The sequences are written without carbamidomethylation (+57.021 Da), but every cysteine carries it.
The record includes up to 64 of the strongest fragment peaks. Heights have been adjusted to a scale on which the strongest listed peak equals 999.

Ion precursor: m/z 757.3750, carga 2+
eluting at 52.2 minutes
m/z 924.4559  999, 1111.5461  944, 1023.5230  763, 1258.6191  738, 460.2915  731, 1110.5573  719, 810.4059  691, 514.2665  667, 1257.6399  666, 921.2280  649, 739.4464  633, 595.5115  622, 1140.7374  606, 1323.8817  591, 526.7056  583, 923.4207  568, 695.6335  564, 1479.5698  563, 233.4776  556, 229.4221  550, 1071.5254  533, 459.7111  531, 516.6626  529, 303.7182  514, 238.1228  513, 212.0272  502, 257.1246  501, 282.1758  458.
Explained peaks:
  810.4059 y7
  924.4559 y8 +N
  1023.5230 y9 +V
  1110.5573 y10 +S
  257.1246 b3 +GAQ
Sequence: GAQFSVNYSQGSLR 0.90
Modified residues: none
Formula: C65H100N20O22
Precursor mass error: +2.2 ppm
Share of listed intensity explained: 21%
Cleavages seen: 5 of 13
Source protein: Quinone oxidoreductase-like protein 2 (Cryzl2, Q3UNZ8)
Protein's organism: Mus musculus

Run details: The sample was sourced from Mus musculus. Conditions of this sample: strain: CD-1 IGS. Proteins were subjected to digestion with trypsin. Instrument for these spectra: Orbitrap Fusion.